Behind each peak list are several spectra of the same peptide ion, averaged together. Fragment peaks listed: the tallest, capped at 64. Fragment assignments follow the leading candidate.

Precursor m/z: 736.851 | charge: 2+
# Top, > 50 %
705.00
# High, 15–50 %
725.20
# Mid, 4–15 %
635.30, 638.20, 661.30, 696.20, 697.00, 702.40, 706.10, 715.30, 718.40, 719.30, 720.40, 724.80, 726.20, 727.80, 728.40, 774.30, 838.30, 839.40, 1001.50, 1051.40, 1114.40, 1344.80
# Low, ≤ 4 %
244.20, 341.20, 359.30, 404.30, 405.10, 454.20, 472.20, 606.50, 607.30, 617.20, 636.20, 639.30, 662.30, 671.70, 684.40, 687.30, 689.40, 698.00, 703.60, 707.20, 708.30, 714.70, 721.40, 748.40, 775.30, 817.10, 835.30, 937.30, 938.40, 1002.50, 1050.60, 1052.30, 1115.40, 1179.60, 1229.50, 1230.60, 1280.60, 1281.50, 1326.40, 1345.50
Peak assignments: y5 = 638.20; y6 = 725.20; y7 = 838.30; y8 = 1001.50; y9 = 1114.40; y10 = 1229.50; b4 = 472.20; b5 = 635.30; b6 = 748.40; b7 = 835.30; b9 = 1051.40; b10 = 1179.60; y3-17 = 405.10; b3-18 = 341.20; b4-18 = 454.20; b5-18 = 617.20; precursor-18^2 = 727.80; b5 13C = 636.20; y5 13C = 639.30; y6 13C = 726.20; y7 13C = 839.40; y8 13C = 1002.50; b9 13C = 1052.30; y9 13C = 1115.40; y10 13C = 1230.60
Peptide candidates:
1. KDDLYLSSEQM(ox)K, probability 0.99
PTMs: oxidation on M11; Molecular formula: C62H101N15O24S; Cleavages seen: 8 of 11; From protein: Ribonuclease R (rnr, P21499)

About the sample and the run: Species: Escherichia coli. These are CID spectra. Fragment masses are of low resolution, good to about 0.5 m/z.